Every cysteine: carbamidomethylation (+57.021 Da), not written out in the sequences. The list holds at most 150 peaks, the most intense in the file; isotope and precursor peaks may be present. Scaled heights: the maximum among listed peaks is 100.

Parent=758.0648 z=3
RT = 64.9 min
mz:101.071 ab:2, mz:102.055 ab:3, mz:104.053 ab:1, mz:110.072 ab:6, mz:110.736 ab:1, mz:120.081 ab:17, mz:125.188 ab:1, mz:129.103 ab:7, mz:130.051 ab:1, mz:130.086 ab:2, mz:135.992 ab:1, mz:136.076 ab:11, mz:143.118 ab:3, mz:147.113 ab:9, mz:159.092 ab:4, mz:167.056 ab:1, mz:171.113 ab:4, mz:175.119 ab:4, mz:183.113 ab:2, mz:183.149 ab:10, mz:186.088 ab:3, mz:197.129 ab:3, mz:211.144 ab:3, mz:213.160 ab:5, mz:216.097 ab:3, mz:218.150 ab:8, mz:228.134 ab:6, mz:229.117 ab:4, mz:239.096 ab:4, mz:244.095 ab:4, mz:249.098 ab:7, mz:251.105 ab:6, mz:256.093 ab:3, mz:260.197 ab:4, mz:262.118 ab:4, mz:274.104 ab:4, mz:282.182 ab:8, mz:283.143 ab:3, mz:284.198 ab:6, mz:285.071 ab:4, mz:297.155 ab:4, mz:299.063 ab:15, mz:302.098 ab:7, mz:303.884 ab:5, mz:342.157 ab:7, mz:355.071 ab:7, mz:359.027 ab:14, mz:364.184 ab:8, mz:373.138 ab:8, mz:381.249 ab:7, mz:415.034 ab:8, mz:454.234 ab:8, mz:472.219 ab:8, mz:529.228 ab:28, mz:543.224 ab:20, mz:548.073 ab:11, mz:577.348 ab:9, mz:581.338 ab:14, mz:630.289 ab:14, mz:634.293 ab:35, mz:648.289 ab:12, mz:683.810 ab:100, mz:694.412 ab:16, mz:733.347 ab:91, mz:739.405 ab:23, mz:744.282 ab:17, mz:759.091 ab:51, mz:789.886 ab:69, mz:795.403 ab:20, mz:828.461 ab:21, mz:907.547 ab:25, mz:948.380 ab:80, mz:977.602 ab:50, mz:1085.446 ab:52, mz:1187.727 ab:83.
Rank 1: DGESAFHGFHPIAVLLSYLAK [0.98]
Mods: none
Theoretical neutral mass: 2271.1688 Da
Bonds covered: 10 of 20
Measured neutral mass: 2271.173 Da
Residues whose order the peaks leave open: D1-E3, S4-H7, G8-F9, P11-I12, L16-L19
Identified fragments:
147.113  y1 +K
218.150  y2 +A
694.412  y6
977.602  y9 +AVL
1187.727  y11 +PI
302.098  b3 +DGE
744.282  b7
948.380  b9 +GF
1085.446  b10 +H
543.224  b10++
648.289  b12++ +PI
683.810  b13++ +A
733.347  b14++ +V
789.886  b15++ +L
129.103  y1-H2O
130.086  y1-NH3
274.104  a3
143.118  int AV-CO
171.113  int AV
183.149  int PI-CO
211.144  int PI
213.160  int VL
282.182  int PIA
284.198  int IAV
342.157  int FHG
364.184  int LSY
381.249  int PIAV
102.055  immonium E
110.072  immonium H
120.081  immonium F
136.076  immonium Y

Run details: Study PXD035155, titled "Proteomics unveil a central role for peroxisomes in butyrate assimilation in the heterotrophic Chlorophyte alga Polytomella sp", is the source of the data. Sample organism: Polytomella sp. SAG 198.80. Peptides were generated by digestion with trypsin. MS instrument: Q Exactive HF.